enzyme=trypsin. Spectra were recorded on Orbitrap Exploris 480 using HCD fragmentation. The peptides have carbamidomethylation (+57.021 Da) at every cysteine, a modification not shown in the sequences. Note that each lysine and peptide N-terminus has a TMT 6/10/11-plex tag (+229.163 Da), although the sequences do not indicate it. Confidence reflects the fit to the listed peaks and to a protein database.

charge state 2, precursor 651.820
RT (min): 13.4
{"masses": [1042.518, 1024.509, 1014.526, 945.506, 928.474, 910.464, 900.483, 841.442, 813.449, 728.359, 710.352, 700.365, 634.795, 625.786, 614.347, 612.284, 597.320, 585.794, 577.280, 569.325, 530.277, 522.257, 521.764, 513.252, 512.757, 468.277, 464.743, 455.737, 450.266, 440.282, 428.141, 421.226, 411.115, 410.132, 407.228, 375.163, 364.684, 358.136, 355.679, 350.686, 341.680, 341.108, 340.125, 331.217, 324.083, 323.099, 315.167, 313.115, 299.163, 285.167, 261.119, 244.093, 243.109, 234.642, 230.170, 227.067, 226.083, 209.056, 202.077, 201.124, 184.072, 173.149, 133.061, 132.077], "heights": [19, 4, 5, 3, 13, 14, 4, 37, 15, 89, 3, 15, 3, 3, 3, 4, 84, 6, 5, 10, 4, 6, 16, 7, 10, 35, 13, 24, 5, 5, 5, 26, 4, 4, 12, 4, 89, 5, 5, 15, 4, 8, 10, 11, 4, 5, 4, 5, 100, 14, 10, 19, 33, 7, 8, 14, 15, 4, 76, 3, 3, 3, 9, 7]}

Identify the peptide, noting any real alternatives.
THEMLSNQN
P(correct): 0.99

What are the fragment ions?
133.061 is y1; 201.124 is internal LS; 230.170 is tag ion; 243.109 is y2-H2O; 244.093 is y2-NH3; 261.119 is y2; 315.167 is internal LSN; 331.217 is b1; 355.679 is b4-H2O++; 358.136 is y3-NH3; 364.684 is b4++; 375.163 is y3; 421.226 is b5++; 440.282 is a2; 450.266 is b2-H2O; 455.737 is b6-H2O++; 464.743 is b6++; 468.277 is b2; 512.757 is b7-H2O++; 513.252 is b7-NH3++; 521.764 is b7++; 569.325 is a3; 577.280 is b8-NH3++; 585.794 is b8++; 597.320 is b3; 700.365 is a4; 710.352 is b4-H2O; 728.359 is b4; 813.449 is a5; 841.442 is b5; 900.483 is a6; 910.464 is b6-H2O; 928.474 is b6; 1014.526 is a7; 1024.509 is b7-H2O; 1042.518 is b7

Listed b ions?
b1, b2, b3, b4, b5, b6, b7 and b8.

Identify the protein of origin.
T9SS type A sorting domain-containing protein (EU348_20180, A0A411DSR9, Chryseobacterium indologenes), residues 192 to 200.